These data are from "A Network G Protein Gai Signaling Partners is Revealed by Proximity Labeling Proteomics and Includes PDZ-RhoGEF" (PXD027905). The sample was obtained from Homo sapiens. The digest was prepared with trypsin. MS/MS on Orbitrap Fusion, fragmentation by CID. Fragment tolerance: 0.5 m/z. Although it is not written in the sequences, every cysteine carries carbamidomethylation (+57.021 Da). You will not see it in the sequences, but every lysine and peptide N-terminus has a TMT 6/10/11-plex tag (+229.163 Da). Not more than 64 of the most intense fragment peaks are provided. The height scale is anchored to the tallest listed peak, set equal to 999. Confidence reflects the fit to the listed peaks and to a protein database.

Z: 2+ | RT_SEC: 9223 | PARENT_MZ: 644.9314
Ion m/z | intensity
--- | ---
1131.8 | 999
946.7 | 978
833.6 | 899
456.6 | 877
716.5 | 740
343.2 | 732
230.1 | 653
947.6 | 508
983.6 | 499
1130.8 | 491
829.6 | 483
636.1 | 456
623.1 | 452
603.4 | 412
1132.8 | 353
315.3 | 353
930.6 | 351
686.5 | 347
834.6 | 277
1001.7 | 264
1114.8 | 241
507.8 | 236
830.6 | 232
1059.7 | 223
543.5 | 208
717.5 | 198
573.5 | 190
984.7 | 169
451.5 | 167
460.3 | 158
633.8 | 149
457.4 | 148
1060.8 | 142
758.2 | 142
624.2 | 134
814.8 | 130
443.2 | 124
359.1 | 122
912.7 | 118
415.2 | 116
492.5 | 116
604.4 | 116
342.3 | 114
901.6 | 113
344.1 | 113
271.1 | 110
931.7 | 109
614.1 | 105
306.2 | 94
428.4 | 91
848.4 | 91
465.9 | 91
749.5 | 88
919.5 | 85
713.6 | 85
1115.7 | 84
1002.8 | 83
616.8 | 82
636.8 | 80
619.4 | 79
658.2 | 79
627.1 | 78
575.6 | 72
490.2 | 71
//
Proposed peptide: LLFLLTALR
Confidence in the match: 99%
Modified residues: only the fixed ones | Calculated monoisotopic mass: 1287.8481 Da | Precursor mass error: +0.1 ppm | From protein: Chaperone Ric-8A (RIC8A, Q9NPQ8)
Matched peaks: 315.3 is a1, 342.3 is y3-NH3, 343.2 is b1, 428.4 is a2, 456.6 is b2, 457.4 is b2 isotope, 460.3 is y4, 573.5 is y5, 575.6 is a3, 603.4 is b3, 604.4 is b3 isotope, 636.1 is precursor-H2O++, 686.5 is y6, 716.5 is b4, 717.5 is b4 isotope, 829.6 is b5, 830.6 is b5 isotope, 833.6 is y7, 834.6 is y7 isotope, 912.7 is b6-H2O, 930.6 is b6, 931.7 is b6 isotope, 946.7 is y8, 947.6 is y8 isotope, 983.6 is b7-H2O, 984.7 is b7-H2O isotope, 1001.7 is b7, 1002.8 is b7 isotope, 1114.8 is b8, 1115.7 is b8 isotope